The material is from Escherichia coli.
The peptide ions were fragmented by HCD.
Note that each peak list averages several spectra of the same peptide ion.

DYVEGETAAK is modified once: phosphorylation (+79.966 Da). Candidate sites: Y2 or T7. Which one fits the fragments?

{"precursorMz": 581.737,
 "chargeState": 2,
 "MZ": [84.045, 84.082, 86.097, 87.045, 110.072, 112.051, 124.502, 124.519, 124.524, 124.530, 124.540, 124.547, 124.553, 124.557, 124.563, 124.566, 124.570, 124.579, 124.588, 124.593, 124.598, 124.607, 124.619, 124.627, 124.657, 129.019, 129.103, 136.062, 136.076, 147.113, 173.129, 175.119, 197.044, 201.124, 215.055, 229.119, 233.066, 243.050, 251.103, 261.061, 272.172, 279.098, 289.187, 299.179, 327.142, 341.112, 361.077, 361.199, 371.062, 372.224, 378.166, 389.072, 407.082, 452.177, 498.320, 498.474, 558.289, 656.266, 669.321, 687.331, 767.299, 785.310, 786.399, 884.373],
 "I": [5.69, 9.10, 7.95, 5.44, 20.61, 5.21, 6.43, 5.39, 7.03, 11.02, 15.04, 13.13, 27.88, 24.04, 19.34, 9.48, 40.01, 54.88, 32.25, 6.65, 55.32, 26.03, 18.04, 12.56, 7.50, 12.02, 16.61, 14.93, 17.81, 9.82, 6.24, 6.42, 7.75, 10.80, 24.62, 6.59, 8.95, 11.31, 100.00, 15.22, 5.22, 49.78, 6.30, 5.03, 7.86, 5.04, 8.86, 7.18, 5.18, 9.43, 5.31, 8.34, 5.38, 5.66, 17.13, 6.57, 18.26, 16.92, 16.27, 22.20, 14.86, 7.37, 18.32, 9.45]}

The modification is on T7: DYVEGET(ph)AAK. Take b2 at 279.098, y6 at 656.266 and y8 at 884.373: this evidence fits T7 and not Y2.

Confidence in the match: very high
Fragment assignments: 84.045 = imm E-H2O | 84.082 = imm K-NH3 | 129.103 = y1-H2O | 136.076 = imm Y | 147.113 = y1 | 201.124 = y2-NH3 | 251.103 = a2 | 279.098 = b2 | 289.187 = y3 | 372.224 = y4-H3PO4 | 378.166 = b3 | 558.289 = y6-H3PO4 | 656.266 = y6 | 687.331 = y7-H3PO4 | 767.299 = y7-H2O | 785.310 = y7 | 786.399 = y8-H3PO4 | 884.373 = y8